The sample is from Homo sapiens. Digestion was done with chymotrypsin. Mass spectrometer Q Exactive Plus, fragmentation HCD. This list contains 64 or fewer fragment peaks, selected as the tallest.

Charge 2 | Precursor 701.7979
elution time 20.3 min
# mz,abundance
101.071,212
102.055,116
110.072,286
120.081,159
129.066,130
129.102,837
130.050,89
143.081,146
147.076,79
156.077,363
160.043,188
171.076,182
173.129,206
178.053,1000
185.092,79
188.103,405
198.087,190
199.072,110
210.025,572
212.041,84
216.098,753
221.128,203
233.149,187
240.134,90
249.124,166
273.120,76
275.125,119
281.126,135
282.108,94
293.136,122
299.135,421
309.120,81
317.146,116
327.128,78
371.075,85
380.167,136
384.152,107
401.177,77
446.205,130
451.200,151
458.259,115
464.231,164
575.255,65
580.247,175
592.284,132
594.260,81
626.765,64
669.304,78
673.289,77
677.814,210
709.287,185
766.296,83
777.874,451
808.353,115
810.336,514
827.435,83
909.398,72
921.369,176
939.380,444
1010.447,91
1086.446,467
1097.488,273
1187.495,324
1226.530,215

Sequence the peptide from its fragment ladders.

The neutral mass calculated from the precursor m/z 701.7979 and charge 2+ is 1401.581 Da.

y series | from C-terminus | start H2O + H+ (19.018):
y1 156.077: +137.059 = H
y2 293.136: +137.059 = H
y3 380.167: +87.031 = S
y4 451.200: +71.033 = A
y5 580.247: +129.047 = E
y6 709.287: +129.040 = E
y7 810.336: +101.049 = T
y8 939.380: +129.044 = E
y9 1086.446: +147.066 = F
y10 1187.495: +101.049 = T
Gap from the last y ion to MH+: 215.09 = a gap that could be N + T, or Q + S

Series: b; read from: N-terminus; start: a proton (1.007):
b2 216.098: +215.091 = a gap that could be N + T, or Q + S
b3 317.146: +101.048 = T

Partial sequence: [215.091]TFETEEASHH.

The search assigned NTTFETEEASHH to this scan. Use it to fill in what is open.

NT accounts for the 215.091 gap (calc. 215.091).
The peptide's calculated mass is 1401.580 Da.

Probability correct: 0.99
Assignments:
* 102.055 = immonium E
* 110.072 = immonium H
* 120.081 = immonium F
* 156.077 = y1
* 188.103 = a2
* 198.087 = b2-H2O
* 199.072 = b2-NH3
* 216.098 = b2
* 221.128 = int TF-CO
* 249.124 = int TF
* 275.125 = y2-H2O
* 293.136 = y2
* 299.135 = b3-H2O
* 317.146 = b3
* 380.167 = y3
* 446.205 = b4-H2O
* 451.200 = y4
* 580.247 = y5
* 709.287 = y6
* 810.336 = y7
* 921.369 = y8-H2O
* 939.380 = y8
* 1086.446 = y9
* 1187.495 = y10